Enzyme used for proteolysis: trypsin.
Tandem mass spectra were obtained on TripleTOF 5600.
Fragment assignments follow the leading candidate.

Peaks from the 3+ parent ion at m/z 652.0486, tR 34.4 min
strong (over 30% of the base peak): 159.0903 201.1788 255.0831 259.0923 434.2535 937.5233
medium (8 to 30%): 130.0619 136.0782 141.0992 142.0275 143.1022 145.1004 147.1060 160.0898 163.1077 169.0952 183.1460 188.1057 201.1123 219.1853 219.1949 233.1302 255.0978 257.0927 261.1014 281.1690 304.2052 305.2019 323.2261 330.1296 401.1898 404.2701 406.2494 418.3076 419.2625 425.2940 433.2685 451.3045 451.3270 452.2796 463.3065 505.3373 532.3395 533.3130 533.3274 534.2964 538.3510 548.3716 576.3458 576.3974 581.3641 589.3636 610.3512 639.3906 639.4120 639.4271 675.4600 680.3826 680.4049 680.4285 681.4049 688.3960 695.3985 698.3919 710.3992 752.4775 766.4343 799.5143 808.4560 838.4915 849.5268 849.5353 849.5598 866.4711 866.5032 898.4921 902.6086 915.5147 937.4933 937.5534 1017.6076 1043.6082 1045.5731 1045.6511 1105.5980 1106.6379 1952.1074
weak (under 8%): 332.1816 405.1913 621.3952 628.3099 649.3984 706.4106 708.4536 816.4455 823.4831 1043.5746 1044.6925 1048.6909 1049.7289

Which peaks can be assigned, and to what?
451.3270 y1, 538.3510 y2, 639.3906 y3, 752.4775 y4, 849.5353 y5, 1017.6076 y7, 434.2535 b1, 533.3274 b2, 680.3826 b3, 866.4711 b4, 937.5233 b5, 1105.5980 b7, 621.3952 y3-H2O, 452.2796 y6-NH3²⁺, 505.3373 a2, 405.1913 int. FWA, 159.0903 W immonium

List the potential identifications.
[iTRAQ8plex]-EVFWAPAPLTSK[iTRAQ8plex]
Estimated confidence: 99%